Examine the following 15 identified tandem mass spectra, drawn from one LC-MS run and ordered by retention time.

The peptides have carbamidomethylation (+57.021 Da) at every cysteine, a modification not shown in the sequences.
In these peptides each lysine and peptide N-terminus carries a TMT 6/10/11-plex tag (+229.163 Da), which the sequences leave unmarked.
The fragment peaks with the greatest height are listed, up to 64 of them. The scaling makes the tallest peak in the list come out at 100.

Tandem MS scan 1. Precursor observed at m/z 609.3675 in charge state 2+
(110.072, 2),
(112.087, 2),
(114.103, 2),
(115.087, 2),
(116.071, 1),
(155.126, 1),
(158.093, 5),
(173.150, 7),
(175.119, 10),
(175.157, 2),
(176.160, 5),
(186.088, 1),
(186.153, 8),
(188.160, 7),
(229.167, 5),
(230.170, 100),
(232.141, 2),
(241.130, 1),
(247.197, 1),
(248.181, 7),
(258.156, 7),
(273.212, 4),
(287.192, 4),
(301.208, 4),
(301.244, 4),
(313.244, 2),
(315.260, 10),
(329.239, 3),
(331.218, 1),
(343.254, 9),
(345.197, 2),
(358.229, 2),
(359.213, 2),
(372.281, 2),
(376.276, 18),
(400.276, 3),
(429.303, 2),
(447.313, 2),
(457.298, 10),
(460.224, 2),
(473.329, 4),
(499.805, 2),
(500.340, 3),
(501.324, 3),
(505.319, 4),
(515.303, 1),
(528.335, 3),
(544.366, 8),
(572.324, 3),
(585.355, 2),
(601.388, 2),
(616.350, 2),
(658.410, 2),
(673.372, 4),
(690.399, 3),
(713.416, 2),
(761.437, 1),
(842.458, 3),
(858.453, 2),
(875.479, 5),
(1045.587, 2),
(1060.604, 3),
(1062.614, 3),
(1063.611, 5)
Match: INAGQEK, probability 99%
Modifications: only the fixed ones | Species: Emiliania huxleyi | Precursor neutral mass: 1216.720 Da
Fragment matches: tag ion 230.170; y_1 376.276; a_1 315.260; b_2 457.298; b_1 343.254; y_6 875.479; y_4-NH3 673.372; y_2 505.319; y_4 690.399; b_6 842.458; a_3 500.340; b_3 528.335; a_2 429.303; b_4 585.355; y_3-NH3 616.350; y_6-NH3 858.453; b_5 713.416; y_5 761.437

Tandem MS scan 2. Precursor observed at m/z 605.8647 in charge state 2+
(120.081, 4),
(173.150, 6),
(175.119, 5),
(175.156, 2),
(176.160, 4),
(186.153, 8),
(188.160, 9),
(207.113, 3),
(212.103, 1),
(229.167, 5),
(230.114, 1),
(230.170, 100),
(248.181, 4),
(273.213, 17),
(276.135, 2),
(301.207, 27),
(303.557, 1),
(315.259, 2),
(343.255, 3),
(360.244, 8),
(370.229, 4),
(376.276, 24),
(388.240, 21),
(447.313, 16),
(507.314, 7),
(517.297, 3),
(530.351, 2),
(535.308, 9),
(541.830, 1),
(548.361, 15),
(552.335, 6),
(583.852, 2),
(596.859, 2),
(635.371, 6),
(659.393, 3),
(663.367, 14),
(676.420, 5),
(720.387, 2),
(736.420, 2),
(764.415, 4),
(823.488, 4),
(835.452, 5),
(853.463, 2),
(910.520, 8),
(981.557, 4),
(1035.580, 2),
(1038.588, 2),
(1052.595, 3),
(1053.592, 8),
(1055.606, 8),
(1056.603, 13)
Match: ASFQTAK, probability 99%
Modifications: only the fixed ones | Species: Emiliania huxleyi | Precursor neutral mass: 1209.715 Da
Fragment matches: tag ion 230.170; b_1 301.207; y_1 376.276; b_2 388.240; a_1 273.213; y_2 447.313; y_3 548.361; b_4 663.367; b_3 535.308; a_2 360.244; y_6 910.520; a_3 507.314; a_4 635.371; y_4 676.420; b_6 835.452; imm F 120.081; b_5 764.415; b_2-H2O 370.229; y_5 823.488; b_3-H2O 517.297; y_4-NH3 659.393; a_5 736.420; y_3-H2O 530.351; prec-H2O++ 596.859; internal-FQ 276.135; internal-QT-H2O 212.103; internal-QT 230.114

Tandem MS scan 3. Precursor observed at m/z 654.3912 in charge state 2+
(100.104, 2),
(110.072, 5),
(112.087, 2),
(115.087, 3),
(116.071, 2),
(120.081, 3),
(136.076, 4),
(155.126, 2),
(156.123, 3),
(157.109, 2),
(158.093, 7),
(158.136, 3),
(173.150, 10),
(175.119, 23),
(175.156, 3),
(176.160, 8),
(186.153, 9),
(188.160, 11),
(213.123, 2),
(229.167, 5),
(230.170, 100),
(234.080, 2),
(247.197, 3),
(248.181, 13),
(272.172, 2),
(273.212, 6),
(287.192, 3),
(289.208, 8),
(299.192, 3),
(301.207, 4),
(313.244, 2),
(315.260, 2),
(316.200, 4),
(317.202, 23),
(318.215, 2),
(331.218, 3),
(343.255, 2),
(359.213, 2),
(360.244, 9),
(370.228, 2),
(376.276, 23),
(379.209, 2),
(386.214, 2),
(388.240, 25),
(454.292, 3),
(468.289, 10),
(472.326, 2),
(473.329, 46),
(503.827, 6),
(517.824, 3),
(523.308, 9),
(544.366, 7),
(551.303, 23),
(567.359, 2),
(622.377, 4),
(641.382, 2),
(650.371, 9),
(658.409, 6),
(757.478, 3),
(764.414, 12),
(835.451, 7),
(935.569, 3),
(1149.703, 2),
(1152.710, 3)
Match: SAYVNAPK, probability 99%
Modifications: only the fixed ones | Precursor neutral mass: 1306.768 Da
Fragment matches: tag ion 230.170; y_2 473.329; b_2 388.240; y_1 376.276; b_1 317.202; b_3 551.303; b_5 764.414; b_4 650.371; a_2 360.244; a_3 523.308; a_1 289.208; b_6 835.451; y_3 544.366; y_4 658.409; imm Y 136.076; a_4 622.377; y_5 757.478; b_2-H2O 370.228; y_4-NH3 641.382

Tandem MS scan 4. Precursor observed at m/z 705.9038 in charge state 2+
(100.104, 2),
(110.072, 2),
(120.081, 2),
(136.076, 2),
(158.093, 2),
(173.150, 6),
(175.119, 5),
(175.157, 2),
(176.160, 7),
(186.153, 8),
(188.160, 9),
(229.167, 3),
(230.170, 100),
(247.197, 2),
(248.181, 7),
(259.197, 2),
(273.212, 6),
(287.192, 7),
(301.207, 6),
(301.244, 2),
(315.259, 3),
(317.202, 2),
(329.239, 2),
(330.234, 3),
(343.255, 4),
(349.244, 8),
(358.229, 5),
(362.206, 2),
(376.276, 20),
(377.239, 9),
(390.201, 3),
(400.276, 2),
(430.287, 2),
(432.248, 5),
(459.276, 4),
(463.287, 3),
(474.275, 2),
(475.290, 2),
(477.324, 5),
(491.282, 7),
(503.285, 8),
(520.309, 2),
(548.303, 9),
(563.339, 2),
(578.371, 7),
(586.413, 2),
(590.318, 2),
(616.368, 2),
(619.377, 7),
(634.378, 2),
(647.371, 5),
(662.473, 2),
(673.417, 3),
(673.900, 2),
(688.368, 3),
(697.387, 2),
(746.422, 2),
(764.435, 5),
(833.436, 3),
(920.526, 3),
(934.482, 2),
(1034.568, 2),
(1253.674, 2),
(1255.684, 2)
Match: FNGVGETTK, probability 99%
Modifications: only the fixed ones | Precursor neutral mass: 1409.793 Da
Fragment matches: tag ion 230.170; y_1 376.276; b_3 548.303; b_1 377.239; a_1 349.244; b_2 491.282; a_4 619.377; y_3 578.371; y_5 764.435; y_2 477.324; b_4 647.371; b_6 833.436; y_7 920.526; a_2 463.287; imm F 120.081; a_3 520.309; prec-NH3++ 697.387; y_8 1034.568; y_5-H2O 746.422; b_7 934.482

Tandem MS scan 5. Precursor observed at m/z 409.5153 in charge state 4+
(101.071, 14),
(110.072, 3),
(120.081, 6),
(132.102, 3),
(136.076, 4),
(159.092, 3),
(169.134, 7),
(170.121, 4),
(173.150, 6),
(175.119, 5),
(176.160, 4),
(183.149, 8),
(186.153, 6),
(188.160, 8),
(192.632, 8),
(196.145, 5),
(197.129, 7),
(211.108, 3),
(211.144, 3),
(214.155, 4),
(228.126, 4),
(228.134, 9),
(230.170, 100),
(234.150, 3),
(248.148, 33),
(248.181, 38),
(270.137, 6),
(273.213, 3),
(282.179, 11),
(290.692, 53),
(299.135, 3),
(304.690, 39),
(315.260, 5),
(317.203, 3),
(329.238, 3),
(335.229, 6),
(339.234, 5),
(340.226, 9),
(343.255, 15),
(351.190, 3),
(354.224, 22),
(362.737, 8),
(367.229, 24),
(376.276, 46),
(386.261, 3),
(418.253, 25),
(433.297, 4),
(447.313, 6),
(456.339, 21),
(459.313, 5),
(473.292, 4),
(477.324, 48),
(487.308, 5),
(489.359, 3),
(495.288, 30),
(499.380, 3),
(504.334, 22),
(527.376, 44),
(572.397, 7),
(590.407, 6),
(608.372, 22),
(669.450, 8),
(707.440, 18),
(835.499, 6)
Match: HQIVQIPLTK, probability 99%
Modifications: only the fixed ones | Species: Emiliania huxleyi | Precursor neutral mass: 1634.032 Da
Fragment matches: tag ion 230.170; y_2 477.324; y_1 376.276; b_3++ 304.690; b_2++ 248.148; b_2 495.288; b_5++ 418.253; b_1 367.229; b_4++ 354.224; b_3 608.372; b_4 707.440; imm Q 101.071; internal-VQ 228.134; internal-IP-CO 183.149; y_4-H2O 669.450; y_3-H2O 572.397; y_4-H2O++ 335.229; b_5 835.499; y_3 590.407; y_2-H2O 459.313; a_1 339.234; internal-IP 211.144; imm H 110.072

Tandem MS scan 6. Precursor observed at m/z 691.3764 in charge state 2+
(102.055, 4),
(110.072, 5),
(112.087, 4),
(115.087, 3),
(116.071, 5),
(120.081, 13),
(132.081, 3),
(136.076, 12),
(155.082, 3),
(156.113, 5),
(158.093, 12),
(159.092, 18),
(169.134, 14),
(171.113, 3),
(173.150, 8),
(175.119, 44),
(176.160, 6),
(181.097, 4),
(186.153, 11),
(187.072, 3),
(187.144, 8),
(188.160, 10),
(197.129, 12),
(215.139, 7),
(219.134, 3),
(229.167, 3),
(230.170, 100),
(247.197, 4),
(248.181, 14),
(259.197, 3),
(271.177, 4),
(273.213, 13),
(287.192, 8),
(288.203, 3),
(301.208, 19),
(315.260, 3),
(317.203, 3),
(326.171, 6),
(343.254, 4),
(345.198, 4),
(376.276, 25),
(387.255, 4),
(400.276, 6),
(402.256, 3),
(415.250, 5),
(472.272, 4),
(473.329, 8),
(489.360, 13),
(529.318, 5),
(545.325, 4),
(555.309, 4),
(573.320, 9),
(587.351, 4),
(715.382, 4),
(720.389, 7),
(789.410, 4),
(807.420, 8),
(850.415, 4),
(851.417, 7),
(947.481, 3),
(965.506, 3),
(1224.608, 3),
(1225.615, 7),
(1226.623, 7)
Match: GQGTFSWTIR, probability 99%
Modifications: only the fixed ones | Precursor neutral mass: 1380.738 Da
Fragment matches: tag ion 230.170; y_1 175.119; imm W 159.092; imm F 120.081; y_1-NH3 158.093; b_4 573.320; b_6 807.420; b_1 287.192; b_5 720.389; b_2 415.250; b_6-H2O 789.410; b_3 472.272; a_2 387.255; a_4 545.325; y_2-NH3 271.177; imm R-NH3 112.087; b_4-H2O 555.309; y_2 288.203; a_1 259.197

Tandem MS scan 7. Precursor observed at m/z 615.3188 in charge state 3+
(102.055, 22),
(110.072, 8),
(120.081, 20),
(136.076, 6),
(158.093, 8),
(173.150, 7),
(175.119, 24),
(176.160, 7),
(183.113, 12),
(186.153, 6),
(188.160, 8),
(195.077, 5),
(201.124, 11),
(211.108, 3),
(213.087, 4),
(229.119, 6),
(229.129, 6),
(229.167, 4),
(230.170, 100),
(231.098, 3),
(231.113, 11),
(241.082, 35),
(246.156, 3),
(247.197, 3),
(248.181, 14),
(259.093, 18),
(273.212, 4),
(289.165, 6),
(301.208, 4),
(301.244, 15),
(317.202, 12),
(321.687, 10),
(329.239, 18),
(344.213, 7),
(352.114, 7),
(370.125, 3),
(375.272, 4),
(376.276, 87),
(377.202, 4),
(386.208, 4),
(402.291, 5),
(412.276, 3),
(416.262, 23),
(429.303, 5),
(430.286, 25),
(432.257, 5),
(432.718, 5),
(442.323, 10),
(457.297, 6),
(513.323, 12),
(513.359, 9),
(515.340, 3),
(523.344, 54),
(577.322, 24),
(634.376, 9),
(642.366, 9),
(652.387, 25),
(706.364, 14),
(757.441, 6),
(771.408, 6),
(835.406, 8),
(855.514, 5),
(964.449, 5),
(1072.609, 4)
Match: SLM(ox)EEEEVEFK, probability 99%
Modifications: oxidation on M3 | Species: Emiliania huxleyi | Precursor neutral mass: 1842.935 Da
Fragment matches: tag ion 230.170; y_1 376.276; y_2 523.344; b_2 430.286; y_3 652.387; b_3 577.322; imm E 102.055; imm F 120.081; b_4 706.364; b_1 317.202; b_3-CH4SO 513.323; b_4-CH4SO 642.366; y_3-H2O 634.376; b_5 835.406; b_5-CH4SO 771.408; a_2 402.291; b_6 964.449; b_2-H2O 412.276

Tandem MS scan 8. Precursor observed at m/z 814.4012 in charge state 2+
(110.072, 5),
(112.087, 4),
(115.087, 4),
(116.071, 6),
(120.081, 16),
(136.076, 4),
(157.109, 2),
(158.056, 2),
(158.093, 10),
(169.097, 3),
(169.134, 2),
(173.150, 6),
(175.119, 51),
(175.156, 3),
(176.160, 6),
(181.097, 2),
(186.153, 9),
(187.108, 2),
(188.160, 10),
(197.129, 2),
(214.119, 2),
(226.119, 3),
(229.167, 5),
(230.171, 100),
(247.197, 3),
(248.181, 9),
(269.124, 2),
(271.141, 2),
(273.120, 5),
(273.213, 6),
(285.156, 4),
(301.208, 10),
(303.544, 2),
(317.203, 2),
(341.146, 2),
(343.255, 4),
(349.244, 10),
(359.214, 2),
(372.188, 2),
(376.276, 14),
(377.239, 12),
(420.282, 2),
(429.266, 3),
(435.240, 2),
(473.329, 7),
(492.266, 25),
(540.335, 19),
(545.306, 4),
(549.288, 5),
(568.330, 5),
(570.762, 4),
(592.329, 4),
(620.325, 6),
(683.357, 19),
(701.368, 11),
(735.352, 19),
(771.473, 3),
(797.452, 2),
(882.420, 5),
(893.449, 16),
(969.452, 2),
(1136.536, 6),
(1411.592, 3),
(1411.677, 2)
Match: FDGADFSNGVVDR, probability 99%
Modifications: only the fixed ones | Precursor neutral mass: 1626.788 Da
Fragment matches: tag ion 230.171; y_1 175.119; b_2 492.266; b_5 735.352; y_8 893.449; imm F 120.081; b_1 377.239; y_1-NH3 158.093; a_1 349.244; b_4 620.325; y_11 1136.536; b_3 549.288; b_6 882.420; y_2-NH3 273.120; imm R-NH3 112.087; a_4 592.329; y_5 545.306; y_1-H2O 157.109; y_3-NH3 372.188; internal-NGV 271.141; b_7 969.452

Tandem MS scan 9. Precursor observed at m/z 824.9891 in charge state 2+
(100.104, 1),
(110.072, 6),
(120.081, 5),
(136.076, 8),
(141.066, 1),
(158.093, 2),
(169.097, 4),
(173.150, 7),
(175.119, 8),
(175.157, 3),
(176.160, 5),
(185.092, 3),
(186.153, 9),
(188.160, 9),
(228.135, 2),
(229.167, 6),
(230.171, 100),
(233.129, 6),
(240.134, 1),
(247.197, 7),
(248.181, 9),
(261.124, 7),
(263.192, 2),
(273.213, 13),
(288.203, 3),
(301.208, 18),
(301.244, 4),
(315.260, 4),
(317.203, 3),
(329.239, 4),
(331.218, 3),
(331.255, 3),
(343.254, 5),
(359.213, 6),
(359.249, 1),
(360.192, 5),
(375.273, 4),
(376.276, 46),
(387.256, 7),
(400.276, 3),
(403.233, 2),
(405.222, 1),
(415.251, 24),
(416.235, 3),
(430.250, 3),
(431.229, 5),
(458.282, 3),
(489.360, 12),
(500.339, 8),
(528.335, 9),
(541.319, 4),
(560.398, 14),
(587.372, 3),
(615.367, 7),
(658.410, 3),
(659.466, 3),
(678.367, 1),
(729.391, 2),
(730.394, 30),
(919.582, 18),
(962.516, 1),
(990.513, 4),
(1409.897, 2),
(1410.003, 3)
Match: ANLSDPYVAIK, probability 99%
Modifications: only the fixed ones | Species: Emiliania huxleyi | Precursor neutral mass: 1647.964 Da
Fragment matches: tag ion 230.171; y_1 376.276; b_5 730.394; b_2 415.251; b_1 301.208; y_6 919.582; y_3 560.398; a_1 273.213; y_2 489.360; b_3 528.335; imm Y 136.076; a_3 500.339; internal-PY 261.124; a_2 387.256; b_4 615.367; internal-PY-CO 233.129; internal-PYV 360.192; internal-PYVA 431.229; b_7 990.513; y_4 659.466; a_4 587.372; internal-NL 228.135; y_1-NH3 359.249; a_7 962.516

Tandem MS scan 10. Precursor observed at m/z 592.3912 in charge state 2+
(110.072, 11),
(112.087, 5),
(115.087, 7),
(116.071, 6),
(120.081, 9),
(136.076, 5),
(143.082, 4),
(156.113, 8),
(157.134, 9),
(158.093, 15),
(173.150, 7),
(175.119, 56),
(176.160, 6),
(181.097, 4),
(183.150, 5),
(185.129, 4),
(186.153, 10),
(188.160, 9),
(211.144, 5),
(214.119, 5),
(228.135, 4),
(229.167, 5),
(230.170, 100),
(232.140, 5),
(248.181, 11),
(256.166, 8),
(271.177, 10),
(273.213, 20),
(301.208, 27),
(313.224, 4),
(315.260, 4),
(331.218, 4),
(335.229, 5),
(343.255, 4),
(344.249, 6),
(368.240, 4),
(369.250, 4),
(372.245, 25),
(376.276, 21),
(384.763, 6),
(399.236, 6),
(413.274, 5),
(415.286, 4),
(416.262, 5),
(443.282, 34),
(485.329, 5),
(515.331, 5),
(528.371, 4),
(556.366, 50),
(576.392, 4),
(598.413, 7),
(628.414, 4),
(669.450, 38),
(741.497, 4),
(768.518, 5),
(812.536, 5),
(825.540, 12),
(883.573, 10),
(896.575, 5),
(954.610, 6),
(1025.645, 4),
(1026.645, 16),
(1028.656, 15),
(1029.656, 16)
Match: AAALLVGAIR, probability 99%
Modifications: only the fixed ones | Precursor neutral mass: 1182.768 Da
Fragment matches: tag ion 230.170; y_1 175.119; b_4 556.366; b_5 669.450; b_3 443.282; b_1 301.208; b_2 372.245; a_1 273.213; y_1-NH3 158.093; b_7 825.540; y_9 883.573; y_2-NH3 271.177; internal-AL-CO 157.134; internal-AAL 256.166; internal-AA-CO 115.087; a_2 344.249; y_4-NH3 399.236; y_4 416.262; y_5 515.331; imm R-NH3 112.087; b_6 768.518; b_8 896.575; y_8 812.536; internal-VGA 228.135; a_3 415.286; a_4 528.371; internal-AALL 369.250; internal-AA 143.082; internal-AL 185.129; y_6 628.414; y_7 741.497

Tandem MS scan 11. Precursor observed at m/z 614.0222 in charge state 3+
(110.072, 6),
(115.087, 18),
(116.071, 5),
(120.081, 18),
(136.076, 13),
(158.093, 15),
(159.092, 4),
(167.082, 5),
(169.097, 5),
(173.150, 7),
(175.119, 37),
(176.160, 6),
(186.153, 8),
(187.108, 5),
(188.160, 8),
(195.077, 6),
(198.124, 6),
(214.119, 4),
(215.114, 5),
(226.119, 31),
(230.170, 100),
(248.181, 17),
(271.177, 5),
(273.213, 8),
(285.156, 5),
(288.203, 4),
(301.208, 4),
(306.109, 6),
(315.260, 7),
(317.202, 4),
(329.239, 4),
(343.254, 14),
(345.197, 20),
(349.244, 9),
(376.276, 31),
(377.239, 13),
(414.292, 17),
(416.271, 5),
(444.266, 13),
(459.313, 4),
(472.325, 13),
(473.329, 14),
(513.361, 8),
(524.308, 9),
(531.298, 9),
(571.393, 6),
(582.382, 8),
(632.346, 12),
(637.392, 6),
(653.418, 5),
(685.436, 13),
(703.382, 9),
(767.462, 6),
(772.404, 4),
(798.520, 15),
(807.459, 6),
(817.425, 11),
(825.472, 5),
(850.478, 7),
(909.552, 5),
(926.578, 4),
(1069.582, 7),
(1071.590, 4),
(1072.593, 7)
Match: DVSTANPQLNVALLR, probability 99%
Modifications: only the fixed ones | Precursor neutral mass: 1839.045 Da
Fragment matches: tag ion 230.170; y_1 175.119; b_1 345.197; y_1-NH3 158.093; y_7 798.520; y_6 685.436; y_4 472.325; b_2 444.266; b_4 632.346; b_6 817.425; b_3 531.298; b_5 703.382; y_5 571.393; y_2-NH3 271.177; y_8-NH3 909.552; internal-NVA 285.156; a_2 416.271; y_2 288.203; y_8 926.578; a_1 317.202

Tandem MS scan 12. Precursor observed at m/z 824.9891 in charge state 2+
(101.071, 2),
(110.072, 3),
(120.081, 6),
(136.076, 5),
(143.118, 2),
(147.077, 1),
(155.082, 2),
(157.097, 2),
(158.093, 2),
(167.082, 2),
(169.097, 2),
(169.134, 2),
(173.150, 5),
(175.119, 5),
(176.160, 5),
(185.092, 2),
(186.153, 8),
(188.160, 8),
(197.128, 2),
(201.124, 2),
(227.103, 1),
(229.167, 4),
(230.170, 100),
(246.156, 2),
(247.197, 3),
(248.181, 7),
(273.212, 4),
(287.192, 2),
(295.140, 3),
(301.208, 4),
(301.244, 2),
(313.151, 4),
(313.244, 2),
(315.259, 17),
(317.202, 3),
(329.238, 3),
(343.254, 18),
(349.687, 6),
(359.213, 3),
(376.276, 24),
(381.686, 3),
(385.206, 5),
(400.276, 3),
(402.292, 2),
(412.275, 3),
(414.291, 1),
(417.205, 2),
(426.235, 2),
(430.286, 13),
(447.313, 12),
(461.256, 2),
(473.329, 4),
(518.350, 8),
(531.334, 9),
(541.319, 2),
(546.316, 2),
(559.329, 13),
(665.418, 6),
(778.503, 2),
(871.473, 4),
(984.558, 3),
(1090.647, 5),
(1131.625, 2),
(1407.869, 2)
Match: ISEPSQLFAAK, probability 99%
Modifications: only the fixed ones | Species: Emiliania huxleyi | Precursor neutral mass: 1647.964 Da
Fragment matches: tag ion 230.170; y_1 376.276; b_1 343.254; a_1 315.259; b_2 430.286; b_3 559.329; y_2 447.313; a_3 531.334; y_3 518.350; y_4 665.418; imm F 120.081; y_8 1090.647; b_6 871.473; internal-PSQ 313.151; internal-PSQ-H2O 295.140; b_2-H2O 412.275; b_7 984.558; y_5 778.503; imm Q 101.071; a_2 402.292; internal-PSQL 426.235; b_3-H2O 541.319; b_8 1131.625

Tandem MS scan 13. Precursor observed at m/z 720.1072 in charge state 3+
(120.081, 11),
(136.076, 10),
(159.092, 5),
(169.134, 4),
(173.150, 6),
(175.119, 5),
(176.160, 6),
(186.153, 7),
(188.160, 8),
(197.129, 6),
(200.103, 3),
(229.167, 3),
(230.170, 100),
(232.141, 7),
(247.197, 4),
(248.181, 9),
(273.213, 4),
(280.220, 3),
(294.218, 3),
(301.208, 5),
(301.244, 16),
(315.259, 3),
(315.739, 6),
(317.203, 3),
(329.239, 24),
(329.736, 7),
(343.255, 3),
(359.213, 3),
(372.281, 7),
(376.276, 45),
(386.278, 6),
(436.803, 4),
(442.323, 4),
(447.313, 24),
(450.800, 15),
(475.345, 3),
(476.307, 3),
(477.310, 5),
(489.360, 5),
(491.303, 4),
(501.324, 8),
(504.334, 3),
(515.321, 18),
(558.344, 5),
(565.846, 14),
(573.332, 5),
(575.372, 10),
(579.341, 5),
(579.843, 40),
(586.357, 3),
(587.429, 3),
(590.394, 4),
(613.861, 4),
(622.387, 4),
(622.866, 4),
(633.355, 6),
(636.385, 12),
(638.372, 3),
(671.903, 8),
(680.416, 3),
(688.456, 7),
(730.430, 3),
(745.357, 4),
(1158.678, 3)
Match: KAIEEEIAQLQAK, probability 99%
Modifications: only the fixed ones | Precursor neutral mass: 2157.300 Da
Fragment matches: tag ion 230.170; y_1 376.276; b_6++ 579.843; y_2 447.313; b_5++ 515.321; b_4++ 450.800; b_7++ 636.385; y_3 575.372; b_8++ 671.903; y_4 688.456; b_2++ 329.736; b_3++ 386.278; y_3-NH3 558.344; b_1++ 294.218; b_1 587.429; b_6 1158.678

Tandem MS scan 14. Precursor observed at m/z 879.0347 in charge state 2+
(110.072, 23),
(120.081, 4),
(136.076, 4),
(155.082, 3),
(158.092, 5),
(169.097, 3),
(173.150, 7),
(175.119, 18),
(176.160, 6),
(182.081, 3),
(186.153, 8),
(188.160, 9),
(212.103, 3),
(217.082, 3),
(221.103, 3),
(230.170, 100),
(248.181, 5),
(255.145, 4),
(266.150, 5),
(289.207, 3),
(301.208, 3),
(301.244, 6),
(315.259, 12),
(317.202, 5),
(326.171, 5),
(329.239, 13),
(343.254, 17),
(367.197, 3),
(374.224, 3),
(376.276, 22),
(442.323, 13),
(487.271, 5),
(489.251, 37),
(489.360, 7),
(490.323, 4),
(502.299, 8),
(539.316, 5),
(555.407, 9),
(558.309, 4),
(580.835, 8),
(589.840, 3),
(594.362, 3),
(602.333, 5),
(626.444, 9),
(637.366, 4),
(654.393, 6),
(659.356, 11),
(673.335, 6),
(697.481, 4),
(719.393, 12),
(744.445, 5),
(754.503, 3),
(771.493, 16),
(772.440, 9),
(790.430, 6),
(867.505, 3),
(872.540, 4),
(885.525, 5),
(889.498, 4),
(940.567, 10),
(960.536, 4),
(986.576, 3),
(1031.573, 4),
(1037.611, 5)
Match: SGDIGLLTPGGALK, probability 99%
Modifications: only the fixed ones | Precursor neutral mass: 1756.055 Da
Fragment matches: tag ion 230.170; b_3 489.251; y_1 376.276; y_6 771.493; b_5 659.356; b_6 772.440; y_2 489.360; b_7 885.525; a_6 744.445; b_4 602.333; b_1 317.202; y_7 872.540; b_8 986.576; b_2 374.224; a_1 289.207; internal-PGG 212.103

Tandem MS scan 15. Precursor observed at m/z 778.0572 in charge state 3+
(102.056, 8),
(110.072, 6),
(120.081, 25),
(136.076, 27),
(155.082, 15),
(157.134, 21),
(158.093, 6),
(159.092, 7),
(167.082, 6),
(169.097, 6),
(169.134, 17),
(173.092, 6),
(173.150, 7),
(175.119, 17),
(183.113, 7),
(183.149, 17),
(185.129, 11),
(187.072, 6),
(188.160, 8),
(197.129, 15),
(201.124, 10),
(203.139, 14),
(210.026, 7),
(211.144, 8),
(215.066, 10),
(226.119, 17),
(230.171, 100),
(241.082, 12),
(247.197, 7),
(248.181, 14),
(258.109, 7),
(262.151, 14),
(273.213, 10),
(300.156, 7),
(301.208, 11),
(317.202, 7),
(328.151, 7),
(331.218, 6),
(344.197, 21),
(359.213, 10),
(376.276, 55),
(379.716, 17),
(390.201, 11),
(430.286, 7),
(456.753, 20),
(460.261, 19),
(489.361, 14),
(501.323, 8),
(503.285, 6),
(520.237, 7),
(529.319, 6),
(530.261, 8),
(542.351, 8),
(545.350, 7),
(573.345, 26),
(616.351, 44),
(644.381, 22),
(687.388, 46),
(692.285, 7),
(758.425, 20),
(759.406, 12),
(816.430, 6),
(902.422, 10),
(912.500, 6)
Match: SLADAAATALDSNPLGDEESR, probability 99%
Modifications: only the fixed ones | Precursor neutral mass: 2331.150 Da
Fragment matches: tag ion 230.171; b_5 687.388; b_4 616.351; b_6 758.425; y_1 175.119; y_2 262.151; y_8 902.422; imm E 102.056; b_3 501.323; internal-ADA 258.109; y_6 692.285; b_2 430.286; internal-LAD 300.156; b_1 317.202; y_4 520.237; y_1-NH3 158.093; b_8-H2O 912.500

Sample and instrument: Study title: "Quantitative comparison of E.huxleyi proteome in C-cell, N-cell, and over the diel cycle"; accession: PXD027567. The sample is from Emiliania huxleyi. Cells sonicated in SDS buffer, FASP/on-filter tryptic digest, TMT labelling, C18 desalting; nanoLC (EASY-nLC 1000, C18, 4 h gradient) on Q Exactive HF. Digestion was done with trypsin. Spectra were acquired by HCD fragmentation; the instrument was Q Exactive HF.